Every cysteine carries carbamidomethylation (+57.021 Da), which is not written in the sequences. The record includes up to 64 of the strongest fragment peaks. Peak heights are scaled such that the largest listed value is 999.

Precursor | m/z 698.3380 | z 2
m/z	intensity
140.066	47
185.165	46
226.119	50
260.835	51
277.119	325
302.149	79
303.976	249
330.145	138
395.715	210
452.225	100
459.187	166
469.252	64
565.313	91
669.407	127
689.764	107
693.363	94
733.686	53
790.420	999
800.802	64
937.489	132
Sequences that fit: {"[-17.0265]-QAFEFPQINYR": "99%"}
PTMs: cyclisation to pyroglutamate on the N-terminus | Calculated mass: 1394.6619 Da | Mass error: -0.3 ppm | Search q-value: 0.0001 | Precursor neutral mass: 1394.661 Da | Residues the ladder does not order: Q1-F3, N9-R11
Ions assigned:
226.119,internal PQ
277.119,internal FE
302.149,a3
330.145,b3
395.715,y6++
452.225,y3
459.187,b4
469.252,y7++
565.313,y4
693.363,y5
790.420,y6
937.489,y7

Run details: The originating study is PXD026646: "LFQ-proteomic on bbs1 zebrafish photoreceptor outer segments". Source organism: Danio rerio. Outer segments isolated from dissected retinae, sucrose gradient enrichment, iST kit digestion (trypsin), iRT spike-in; nanoLC C18 (M-Class) on Q Exactive HF-X, DDA top20 HCD, label-free quantification. Conditions of this sample: material: photoreceptor outer segments (retina); genotype: bbs1 knockout; time: adult, 5 months; extract: sucrose gradient enriched outer segments. Peptides were produced with trypsin as the protease. Fragmented using HCD.